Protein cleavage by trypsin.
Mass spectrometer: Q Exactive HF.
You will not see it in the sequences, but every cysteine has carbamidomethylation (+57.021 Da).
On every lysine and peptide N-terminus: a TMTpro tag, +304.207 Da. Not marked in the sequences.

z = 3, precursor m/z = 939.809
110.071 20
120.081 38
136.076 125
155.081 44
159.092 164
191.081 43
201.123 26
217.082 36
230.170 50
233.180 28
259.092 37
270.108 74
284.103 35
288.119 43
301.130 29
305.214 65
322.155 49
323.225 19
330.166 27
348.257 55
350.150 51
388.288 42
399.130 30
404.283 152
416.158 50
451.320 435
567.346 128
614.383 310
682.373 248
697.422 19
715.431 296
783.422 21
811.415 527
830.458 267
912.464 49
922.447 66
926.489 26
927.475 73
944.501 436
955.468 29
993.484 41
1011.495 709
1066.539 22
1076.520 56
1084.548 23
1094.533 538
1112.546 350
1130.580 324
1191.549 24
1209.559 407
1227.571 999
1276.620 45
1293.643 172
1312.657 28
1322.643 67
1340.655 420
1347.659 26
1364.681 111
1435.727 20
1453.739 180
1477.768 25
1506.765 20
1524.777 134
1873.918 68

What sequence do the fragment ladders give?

Precursor at m/z 939.809 and 3+, hence neutral mass 2816.405 Da.

Stepping through the y ions from the C-terminus, beginning from water plus a proton (19.018):
y1 451.320: +432.302 = K(+304.21)
y2 614.383: +163.063 = Y
y3 715.431: +101.048 = T
y4 830.458: +115.027 = D
y5 944.501: +114.043 = N
y6 1130.580: +186.079 = W
y7 1293.643: +163.063 = Y
y8 1364.681: +71.038 = A
y9 1477.768: +113.087 = L/I
From: last y ion; to: whole peptide (MH+); difference: 1339.64 = an unassigned stretch

b series, reading in from the N-terminus, initial value a proton (1.007):
b1 404.283: +403.276 = V with the terminal +304.21
b2 567.346: +163.063 = Y
b3 682.373: +115.027 = D
b4 811.415: +129.042 = E
b6 1011.495: +200.080 = perhaps A + E (order unknown)
b7 1112.546: +101.051 = T
b8 1227.571: +115.025 = D
b9 1340.655: +113.084 = L/I
b10 1453.739: +113.084 = L/I
b11 1524.777: +71.038 = A
b13 1873.918: +349.141 = perhaps W + Y (order unknown)

Combined: VYDE<gap 200.080>TDLLAYWNDTYK. These steps give only the mass of each gap. Read L as L or I.

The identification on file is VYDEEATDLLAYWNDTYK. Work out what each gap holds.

EA accounts for the 200.080 gap (calc. 200.080).
The peptide's calculated mass is 2816.404 Da.

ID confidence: very strong
Fragment ions:
| m/z | ion |
|---|---|
| 136.076 | immonium Y |
| 159.092 | immonium W |
| 217.082 | internal-TD |
| 259.092 | internal-EE |
| 270.108 | internal-ATD-H2O |
| 288.119 | internal-ATD |
| 301.130 | internal-WN |
| 305.214 | tag ion |
| 322.155 | internal-YW-CO |
| 330.166 | internal-TDL |
| 350.150 | internal-YW |
| 404.283 | b1 |
| 416.158 | internal-WND |
| 451.320 | y1 |
| 567.346 | b2 |
| 614.383 | y2 |
| 682.373 | b3 |
| 697.422 | y3-H2O |
| 715.431 | y3 |
| 783.422 | a4 |
| 811.415 | b4 |
| 830.458 | y4 |
| 922.447 | b5-H2O |
| 926.489 | y5-H2O |
| 927.475 | y5-NH3 |
| 944.501 | y5 |
| 993.484 | b6-H2O |
| 1011.495 | b6 |
| 1084.548 | a7 |
| 1094.533 | b7-H2O |
| 1112.546 | b7 |
| 1130.580 | y6 |
| 1209.559 | b8-H2O |
| 1227.571 | b8 |
| 1276.620 | y7-NH3 |
| 1293.643 | y7 |
| 1312.657 | a9 |
| 1322.643 | b9-H2O |
| 1340.655 | b9 |
| 1347.659 | y8-NH3 |
| 1364.681 | y8 |
| 1435.727 | b10-H2O |
| 1453.739 | b10 |
| 1477.768 | y9 |
| 1506.765 | b11-H2O |
| 1524.777 | b11 |
| 1873.918 | b13 |